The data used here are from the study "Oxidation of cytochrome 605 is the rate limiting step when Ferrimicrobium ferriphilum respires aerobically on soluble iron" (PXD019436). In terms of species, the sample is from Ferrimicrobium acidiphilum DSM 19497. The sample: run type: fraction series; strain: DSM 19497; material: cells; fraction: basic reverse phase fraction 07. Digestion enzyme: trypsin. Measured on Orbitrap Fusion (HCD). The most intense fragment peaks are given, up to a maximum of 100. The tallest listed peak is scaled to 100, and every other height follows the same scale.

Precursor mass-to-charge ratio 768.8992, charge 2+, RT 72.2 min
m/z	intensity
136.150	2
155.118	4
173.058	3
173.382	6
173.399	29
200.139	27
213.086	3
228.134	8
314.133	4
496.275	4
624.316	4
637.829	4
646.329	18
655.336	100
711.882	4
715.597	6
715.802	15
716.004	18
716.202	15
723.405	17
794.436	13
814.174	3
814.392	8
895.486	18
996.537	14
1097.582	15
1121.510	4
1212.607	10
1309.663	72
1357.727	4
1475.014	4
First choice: none found